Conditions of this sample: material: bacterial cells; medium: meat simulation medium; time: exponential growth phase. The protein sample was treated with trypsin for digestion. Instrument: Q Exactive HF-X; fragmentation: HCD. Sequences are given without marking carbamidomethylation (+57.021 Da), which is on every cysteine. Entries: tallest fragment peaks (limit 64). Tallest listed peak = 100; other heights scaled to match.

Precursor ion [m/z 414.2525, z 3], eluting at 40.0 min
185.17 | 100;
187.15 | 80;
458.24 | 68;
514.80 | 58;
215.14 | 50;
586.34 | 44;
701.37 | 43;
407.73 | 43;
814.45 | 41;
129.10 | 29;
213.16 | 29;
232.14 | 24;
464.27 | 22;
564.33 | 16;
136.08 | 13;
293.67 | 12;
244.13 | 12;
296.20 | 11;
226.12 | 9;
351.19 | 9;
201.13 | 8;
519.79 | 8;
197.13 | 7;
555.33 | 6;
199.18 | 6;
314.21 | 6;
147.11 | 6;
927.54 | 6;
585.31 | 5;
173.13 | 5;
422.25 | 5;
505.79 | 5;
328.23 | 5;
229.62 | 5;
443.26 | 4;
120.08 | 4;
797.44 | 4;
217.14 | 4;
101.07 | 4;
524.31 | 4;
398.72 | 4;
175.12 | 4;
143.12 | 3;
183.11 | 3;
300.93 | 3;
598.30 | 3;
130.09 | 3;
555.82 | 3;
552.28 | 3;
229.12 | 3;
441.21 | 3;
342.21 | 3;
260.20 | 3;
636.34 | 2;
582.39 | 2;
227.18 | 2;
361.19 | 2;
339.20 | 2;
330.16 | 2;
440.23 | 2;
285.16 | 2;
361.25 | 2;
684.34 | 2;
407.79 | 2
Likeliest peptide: IVTLLDKPEGR
Match confidence: weak
Alternatives: LVTLLDKPEGR - weak
Leucine and isoleucine cannot be told apart here.
Observed mass: 1239.736 Da
Fragment assignments, taking the likeliest candidate: {"173.13": "internal-VT-CO", "175.12": "y1+", "183.11": "internal-VT-H2O", "185.17": "a2+", "187.15": "internal-TL-CO", "197.13": "internal-TL-H2O", "199.18": "internal-LL-CO", "201.13": "internal-VT", "213.16": "b2+", "215.14": "internal-TL", "227.18": "internal-LL", "229.12": "internal-LD", "229.62": "y4++", "232.14": "y2+", "244.13": "internal-DK", "285.16": "y5-NH3++", "293.67": "y5++", "296.20": "b3-H2O+", "314.21": "b3+", "328.23": "internal-TLL", "342.21": "internal-LLD", "351.19": "y6++", "361.19": "y3+", "398.72": "y7-H2O++", "407.73": "y7++", "440.23": "y4-H2O+", "441.21": "y4-NH3+", "443.26": "internal-TLLD", "458.24": "y4+", "464.27": "y8++", "505.79": "y9-H2O++", "514.80": "y9++", "555.33": "y10-H2O++", "555.82": "y10-NH3++", "564.33": "y10++", "586.34": "y5+", "684.34": "y6-NH3+", "701.37": "y6+", "814.45": "y7+", "927.54": "y8+"}